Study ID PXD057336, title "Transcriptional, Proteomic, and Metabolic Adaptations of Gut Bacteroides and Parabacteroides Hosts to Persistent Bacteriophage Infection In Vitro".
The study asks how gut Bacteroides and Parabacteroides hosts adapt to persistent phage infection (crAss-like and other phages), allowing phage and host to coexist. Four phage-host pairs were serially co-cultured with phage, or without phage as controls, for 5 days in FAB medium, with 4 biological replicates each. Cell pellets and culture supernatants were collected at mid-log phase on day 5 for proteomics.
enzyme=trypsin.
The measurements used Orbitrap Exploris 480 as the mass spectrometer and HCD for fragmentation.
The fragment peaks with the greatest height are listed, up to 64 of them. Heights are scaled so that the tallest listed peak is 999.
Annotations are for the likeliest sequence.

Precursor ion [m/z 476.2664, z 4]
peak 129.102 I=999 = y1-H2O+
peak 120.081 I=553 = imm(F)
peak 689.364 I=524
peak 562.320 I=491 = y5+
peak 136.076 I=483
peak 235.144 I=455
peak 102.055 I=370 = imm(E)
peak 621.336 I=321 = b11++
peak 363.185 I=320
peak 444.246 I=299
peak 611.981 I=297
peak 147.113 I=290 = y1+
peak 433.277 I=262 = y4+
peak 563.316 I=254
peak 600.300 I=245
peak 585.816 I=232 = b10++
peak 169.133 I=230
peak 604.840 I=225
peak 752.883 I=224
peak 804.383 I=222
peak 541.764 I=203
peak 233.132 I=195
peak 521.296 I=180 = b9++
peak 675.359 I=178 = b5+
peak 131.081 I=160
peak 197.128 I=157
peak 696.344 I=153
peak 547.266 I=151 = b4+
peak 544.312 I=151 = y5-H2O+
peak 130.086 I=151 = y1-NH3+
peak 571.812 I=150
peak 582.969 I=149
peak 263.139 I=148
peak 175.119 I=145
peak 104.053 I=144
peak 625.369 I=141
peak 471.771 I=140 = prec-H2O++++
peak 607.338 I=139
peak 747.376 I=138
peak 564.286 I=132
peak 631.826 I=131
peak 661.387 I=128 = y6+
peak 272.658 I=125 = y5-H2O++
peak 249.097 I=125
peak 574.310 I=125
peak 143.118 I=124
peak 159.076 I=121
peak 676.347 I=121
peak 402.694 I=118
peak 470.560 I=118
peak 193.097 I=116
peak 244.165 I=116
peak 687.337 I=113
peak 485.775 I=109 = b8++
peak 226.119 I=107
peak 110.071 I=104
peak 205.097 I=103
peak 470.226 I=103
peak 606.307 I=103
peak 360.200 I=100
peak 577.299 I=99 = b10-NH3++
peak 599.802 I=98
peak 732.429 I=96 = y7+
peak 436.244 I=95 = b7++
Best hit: RFENKPVVAEAVESAKK
Conf.: 0.99
PTMs: none | Precursor error: -0.3 ppm | Explained intensity: 39% | Cleavages seen: 10 of 16 | From protein: Methylglyoxal synthase (mgsA, A0A414LG59) | Protein's organism: Bacteroides intestinalis | Residues whose order the peaks leave open: R1-N4, P6-V7, S14-K16